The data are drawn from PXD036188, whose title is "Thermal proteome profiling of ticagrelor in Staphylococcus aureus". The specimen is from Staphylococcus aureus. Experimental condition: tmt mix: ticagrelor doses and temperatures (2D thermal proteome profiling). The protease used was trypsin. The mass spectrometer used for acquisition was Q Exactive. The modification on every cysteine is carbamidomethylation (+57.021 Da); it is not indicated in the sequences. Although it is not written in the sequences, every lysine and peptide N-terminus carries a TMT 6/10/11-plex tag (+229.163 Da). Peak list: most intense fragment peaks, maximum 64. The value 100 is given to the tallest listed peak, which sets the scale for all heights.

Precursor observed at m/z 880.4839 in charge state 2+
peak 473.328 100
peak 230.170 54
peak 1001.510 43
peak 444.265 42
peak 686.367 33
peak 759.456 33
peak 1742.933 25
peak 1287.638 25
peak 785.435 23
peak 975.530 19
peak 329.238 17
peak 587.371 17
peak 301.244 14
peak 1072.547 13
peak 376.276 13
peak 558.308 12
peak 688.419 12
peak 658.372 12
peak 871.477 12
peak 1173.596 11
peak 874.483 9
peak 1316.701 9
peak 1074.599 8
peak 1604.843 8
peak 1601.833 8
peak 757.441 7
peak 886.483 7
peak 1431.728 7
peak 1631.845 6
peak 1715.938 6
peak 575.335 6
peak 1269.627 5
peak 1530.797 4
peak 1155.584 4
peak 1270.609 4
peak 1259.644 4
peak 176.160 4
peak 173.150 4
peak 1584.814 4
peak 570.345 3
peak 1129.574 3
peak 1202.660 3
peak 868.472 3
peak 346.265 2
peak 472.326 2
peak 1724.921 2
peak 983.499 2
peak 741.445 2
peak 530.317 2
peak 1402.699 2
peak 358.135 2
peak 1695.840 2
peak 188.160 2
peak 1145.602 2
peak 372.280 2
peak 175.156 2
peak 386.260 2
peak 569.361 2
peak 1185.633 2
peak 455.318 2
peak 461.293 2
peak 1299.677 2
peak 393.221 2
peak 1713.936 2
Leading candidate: VDNQVTDATNPK (prob. 0.99)
Mods: only the fixed ones
Elemental formula: C69[13C]8H128N18[15N]2O26
Theoretical neutral mass: 1758.9518 Da
Source protein: Serine-aspartate repeat-containing protein E (sdrE, Q932F7)
Residues: 199-210
Protein's organism: Staphylococcus aureus
Observed mass: 1758.953 Da
Identified fragments: 230.170 cleaved tag, 301.244 a1, 329.238 b1, 358.135 int(DNQ), 376.276 y1, 444.265 b2, 455.318 y2-H2O, 473.328 y2, 530.317 a3, 558.308 b3, 569.361 y3-H2O, 570.345 y3-NH3, 587.371 y3, 658.372 a4, 686.367 b4, 688.419 y4, 741.445 y5-H2O, 757.441 a5, 759.456 y5, 785.435 b5, 868.472 b6-H2O, 871.477 p-H2O^2+, 874.483 y6, 886.483 b6, 975.530 y7, 983.499 b7-H2O, 1001.510 b7, 1072.547 b8, 1074.599 y8, 1145.602 a9, 1155.584 b9-H2O, 1173.596 b9, 1185.633 y9-NH3, 1202.660 y9, 1259.644 a10, 1269.627 b10-H2O, 1270.609 b10-NH3, 1287.638 b10, 1299.677 y10-NH3, 1316.701 y10, 1431.728 y11